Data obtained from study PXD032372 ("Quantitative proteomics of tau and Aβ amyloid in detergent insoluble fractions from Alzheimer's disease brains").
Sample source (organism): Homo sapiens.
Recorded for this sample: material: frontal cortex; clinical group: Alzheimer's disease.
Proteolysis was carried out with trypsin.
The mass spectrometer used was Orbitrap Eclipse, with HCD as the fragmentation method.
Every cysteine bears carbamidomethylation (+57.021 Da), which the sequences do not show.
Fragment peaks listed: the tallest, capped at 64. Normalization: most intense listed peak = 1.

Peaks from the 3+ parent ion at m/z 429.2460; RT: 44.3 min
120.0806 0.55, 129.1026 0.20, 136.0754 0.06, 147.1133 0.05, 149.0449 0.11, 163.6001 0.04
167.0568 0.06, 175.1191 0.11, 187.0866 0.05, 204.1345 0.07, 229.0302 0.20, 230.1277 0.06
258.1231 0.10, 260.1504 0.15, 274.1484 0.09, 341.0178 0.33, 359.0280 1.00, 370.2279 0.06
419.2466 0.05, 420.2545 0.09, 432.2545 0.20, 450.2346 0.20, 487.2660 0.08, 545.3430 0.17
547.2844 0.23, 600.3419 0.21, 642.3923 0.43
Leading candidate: KFSSPPPLAVSR, 0.99
Molecular formula: C59H96N16O16; Mass error: -2.2 ppm; Share of listed intensity explained: 41%; Bonds covered: 6 of 11; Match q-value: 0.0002; Protein: Ras-specific guanine nucleotide-releasing factor 2 (RASGRF2, O14827); Protein positions: 724-735; Protein's organism: Homo sapiens; Precursor neutral mass: 1284.716 Da; Order not shown by the fragments: K1-S4, A9-S11
Peak identities: 175.1191 -> y1, 432.2545 -> y4, 545.3430 -> y5, 642.3923 -> y6, 370.2279 -> y7^2, 450.2346 -> b4, 547.2844 -> b5, 274.1484 -> b5^2, 120.0806 -> imm F